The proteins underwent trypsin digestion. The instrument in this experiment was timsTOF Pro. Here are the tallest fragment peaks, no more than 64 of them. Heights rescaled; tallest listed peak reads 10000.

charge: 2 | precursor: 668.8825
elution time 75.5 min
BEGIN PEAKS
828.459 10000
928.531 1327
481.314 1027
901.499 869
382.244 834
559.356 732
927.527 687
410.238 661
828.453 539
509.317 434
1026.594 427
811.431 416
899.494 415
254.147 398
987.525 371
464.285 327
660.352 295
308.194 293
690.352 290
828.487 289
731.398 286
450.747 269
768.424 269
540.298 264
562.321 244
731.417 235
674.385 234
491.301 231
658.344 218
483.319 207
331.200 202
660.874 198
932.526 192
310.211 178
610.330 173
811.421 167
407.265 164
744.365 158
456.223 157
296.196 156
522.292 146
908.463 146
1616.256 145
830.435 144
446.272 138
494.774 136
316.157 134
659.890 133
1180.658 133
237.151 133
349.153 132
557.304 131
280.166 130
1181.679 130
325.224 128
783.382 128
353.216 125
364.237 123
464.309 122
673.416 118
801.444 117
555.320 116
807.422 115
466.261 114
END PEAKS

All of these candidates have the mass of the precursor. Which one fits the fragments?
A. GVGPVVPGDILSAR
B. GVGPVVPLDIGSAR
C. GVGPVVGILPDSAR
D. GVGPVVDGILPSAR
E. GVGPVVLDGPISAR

A: GVGPVVPGDILSAR. Matches (b and y ions) = 10 for A, 8 for B, 8 for C, 7 for D and 8 for E.

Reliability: 99%
Peak annotations: int. PVV at 296.196, y3-NH3+ at 316.157, int. VGPV at 353.216, a5+ at 382.244, b5+ at 410.238, y4+ at 446.272, b6-H2O+ at 491.301, y5+ at 559.356, y11++ at 562.321, y6+ at 674.385, y7+ at 731.398, y8-NH3+ at 811.431, y8+ at 828.459, y9+ at 927.527, y10+ at 1026.594, y12+ at 1180.658